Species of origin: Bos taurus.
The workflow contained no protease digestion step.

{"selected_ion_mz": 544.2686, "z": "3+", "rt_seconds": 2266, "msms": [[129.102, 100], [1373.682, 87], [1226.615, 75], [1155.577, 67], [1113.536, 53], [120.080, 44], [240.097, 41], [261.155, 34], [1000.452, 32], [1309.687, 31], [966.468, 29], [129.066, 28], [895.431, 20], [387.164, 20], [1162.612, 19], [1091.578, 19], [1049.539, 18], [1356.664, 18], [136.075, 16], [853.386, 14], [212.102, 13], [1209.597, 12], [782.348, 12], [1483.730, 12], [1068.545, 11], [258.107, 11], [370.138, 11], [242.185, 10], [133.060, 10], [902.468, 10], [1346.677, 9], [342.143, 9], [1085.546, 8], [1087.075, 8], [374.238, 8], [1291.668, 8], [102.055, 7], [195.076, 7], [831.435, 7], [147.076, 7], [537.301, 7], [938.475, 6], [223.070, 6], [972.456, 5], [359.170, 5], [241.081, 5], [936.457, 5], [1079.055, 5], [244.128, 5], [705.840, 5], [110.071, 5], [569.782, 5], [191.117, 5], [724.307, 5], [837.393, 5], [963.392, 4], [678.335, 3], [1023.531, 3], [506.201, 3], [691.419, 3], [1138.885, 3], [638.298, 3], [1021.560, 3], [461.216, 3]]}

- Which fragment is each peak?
  y1 +N (133.06), y2 +K (261.16), y3 +I (374.24), y4 +Y (537.30), y8 (1068.55), y9 +S (1155.58), y10 +A (1226.62), y11 +F (1373.68), b2 +EQ (258.11), y2-NH3 (244.13), y9-CH4SO (1091.58), y9-NH3 2+ (569.78), y10-CH4SO (1162.61), y10-NH3 (1209.60), y11-CH4SO (1309.69), y11-NH3 (1356.66), y11-H2O 2+ (678.34), y12-H2O (1483.73), b2-H2O (240.10), b2-NH3 (241.08), b3-H2O (387.16), b8-H2O (963.39), a1 (102.06), int. IK (242.19), int. SM[Oxidation]RD (506.20), immonium F (120.08), immonium Y (136.08)

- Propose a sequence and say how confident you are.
  EQFASM[Oxidation]RDLYIKN
Probability correct: 99%

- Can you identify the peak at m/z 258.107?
  m/z 258.107 corresponds to b2, i.e. the first 2 residues (EQ), charge 1+.

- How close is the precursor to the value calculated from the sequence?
  Theory gives m/z 544.2680; the error is then +1.2 ppm.